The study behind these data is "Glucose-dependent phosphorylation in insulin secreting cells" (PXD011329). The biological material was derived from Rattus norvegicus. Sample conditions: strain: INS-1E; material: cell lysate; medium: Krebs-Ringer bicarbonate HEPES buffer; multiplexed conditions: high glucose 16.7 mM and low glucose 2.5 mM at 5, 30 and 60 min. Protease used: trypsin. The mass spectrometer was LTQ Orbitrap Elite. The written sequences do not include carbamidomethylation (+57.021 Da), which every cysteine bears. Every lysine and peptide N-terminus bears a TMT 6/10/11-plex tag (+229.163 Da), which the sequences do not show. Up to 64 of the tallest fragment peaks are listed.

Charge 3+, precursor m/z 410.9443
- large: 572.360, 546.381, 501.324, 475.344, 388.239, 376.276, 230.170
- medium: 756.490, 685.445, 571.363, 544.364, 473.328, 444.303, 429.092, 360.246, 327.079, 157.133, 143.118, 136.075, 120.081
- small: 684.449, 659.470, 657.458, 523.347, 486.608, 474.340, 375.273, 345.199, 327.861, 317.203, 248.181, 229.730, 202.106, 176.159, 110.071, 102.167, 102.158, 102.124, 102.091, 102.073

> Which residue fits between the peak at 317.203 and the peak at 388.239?
It works out to 71.036, which fits alanine (A) (residue mass 71.037).

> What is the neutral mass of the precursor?
The calculation (m/z − 1.00728) × 3 returns 1229.811 Da.

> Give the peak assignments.
230.17 = tag ion; 317.20 = b1; 360.25 = a2; 376.28 = y1; 388.24 = b2; 473.33 = a3; 475.34 = y2; 501.32 = b3; 544.36 = a4; 546.38 = y3; 572.36 = b4; 659.47 = y4; 685.45 = b5

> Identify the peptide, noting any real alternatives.
SALALAVK
Estimated confidence: very strong, 99%
Not ruled out: none